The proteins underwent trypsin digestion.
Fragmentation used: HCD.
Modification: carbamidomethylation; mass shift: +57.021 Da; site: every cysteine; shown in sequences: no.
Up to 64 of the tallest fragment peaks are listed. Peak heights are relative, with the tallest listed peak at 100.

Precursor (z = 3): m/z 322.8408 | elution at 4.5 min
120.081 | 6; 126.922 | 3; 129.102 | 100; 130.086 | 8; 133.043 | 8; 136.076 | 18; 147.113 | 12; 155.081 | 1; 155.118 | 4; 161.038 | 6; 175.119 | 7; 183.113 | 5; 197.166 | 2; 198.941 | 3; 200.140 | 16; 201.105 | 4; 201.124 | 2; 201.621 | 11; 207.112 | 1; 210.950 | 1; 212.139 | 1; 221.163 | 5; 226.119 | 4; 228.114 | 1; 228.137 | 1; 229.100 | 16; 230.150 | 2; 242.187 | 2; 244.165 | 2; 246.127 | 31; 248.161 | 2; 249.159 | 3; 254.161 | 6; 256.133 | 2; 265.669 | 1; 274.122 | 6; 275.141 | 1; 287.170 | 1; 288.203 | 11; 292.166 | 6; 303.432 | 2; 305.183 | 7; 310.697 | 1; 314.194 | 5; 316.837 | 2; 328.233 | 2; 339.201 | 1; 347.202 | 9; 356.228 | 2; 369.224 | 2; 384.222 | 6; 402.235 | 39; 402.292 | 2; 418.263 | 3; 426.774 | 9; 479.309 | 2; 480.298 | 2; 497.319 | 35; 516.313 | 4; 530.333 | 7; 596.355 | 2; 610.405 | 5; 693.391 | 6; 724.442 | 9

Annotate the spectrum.
147.113,y1+ +K
248.161,y2+ +T
305.183,y3+ +G
402.235,y4+ +P
201.621,y4++
530.333,y5+ +K
265.669,y5++
693.391,y6+ +Y
347.202,y6++
274.122,b2+ +CI
129.102,y1-H2O+
130.086,y1-NH3+
230.150,y2-H2O+
287.170,y3-H2O+
384.222,y4-H2O+
133.043,a1+
246.127,a2+
316.837,prec-H2O+++
136.076,imm. Y

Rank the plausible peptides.
1. CIYKPGTK (0.99)

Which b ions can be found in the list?
b2.

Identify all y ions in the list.
y1, y2, y3, y4, y5 and y6.